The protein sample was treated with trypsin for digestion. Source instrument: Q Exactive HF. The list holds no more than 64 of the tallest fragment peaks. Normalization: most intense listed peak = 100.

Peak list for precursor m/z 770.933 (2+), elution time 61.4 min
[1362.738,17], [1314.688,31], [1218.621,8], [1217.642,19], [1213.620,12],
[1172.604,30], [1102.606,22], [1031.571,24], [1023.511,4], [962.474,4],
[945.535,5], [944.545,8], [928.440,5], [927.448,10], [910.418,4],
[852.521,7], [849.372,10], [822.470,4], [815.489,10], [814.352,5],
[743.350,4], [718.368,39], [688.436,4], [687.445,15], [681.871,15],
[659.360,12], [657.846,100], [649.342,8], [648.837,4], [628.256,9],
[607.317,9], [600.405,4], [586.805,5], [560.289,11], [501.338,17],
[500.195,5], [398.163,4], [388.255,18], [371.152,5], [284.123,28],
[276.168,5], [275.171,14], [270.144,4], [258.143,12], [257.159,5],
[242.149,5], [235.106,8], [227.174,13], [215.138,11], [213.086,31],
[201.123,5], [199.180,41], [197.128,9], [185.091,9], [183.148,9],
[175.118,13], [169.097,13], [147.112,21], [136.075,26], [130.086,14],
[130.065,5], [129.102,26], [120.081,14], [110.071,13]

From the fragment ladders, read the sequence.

Taking the precursor at m/z 770.933 with its charge of 2+, we get a neutral mass of 1539.851 Da.

y-ion ladder, read starting at the C-terminus, from H2O plus a proton (19.018):
y1 147.112: +128.094 = K
y2 275.171: +128.059 = Q
y3 388.255: +113.084 = L/I
y4 501.338: +113.083 = L/I
y5 600.405: +99.067 = V
y6 687.445: +87.040 = S
y7 815.489: +128.044 = Q
y8 944.545: +129.056 = E
y9 1031.571: +87.026 = S
y10 1102.606: +71.035 = A
y11 1217.642: +115.036 = D
y12 1314.688: +97.046 = P
From the final y ion to the full peptide (MH+): 226.17 = tentatively L/I + L/I

Combined: {226.17}PDASEQSVLLQK. These steps give only the mass of each gap. Read L as L or I.

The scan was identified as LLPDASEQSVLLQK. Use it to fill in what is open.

LL weighs 226.168, for the gap of 226.17.
The peptide's calculated mass is 1539.851 Da.

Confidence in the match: confident, 99%
Peak labels:
m/z 129.102: y_1-H2O
m/z 130.086: y_1-NH3
m/z 147.112: y_1
m/z 185.091: int(PD-CO)
m/z 199.180: a_2
m/z 213.086: int(PD)
m/z 227.174: b_2
m/z 242.149: int(LQ)
m/z 257.159: y_2-H2O
m/z 258.143: y_2-NH3
m/z 275.171: y_2
m/z 284.123: int(PDA)
m/z 371.152: int(PDAS)
m/z 388.255: y_3
m/z 500.195: int(PDASE)
m/z 501.338: y_4
m/z 600.405: y_5
m/z 628.256: int(PDASEQ)
m/z 648.837: y_12-H2O²⁺
m/z 657.846: y_12²⁺
m/z 687.445: y_6
m/z 815.489: y_7
m/z 944.545: y_8
m/z 1031.571: y_9
m/z 1102.606: y_10
m/z 1217.642: y_11
m/z 1314.688: y_12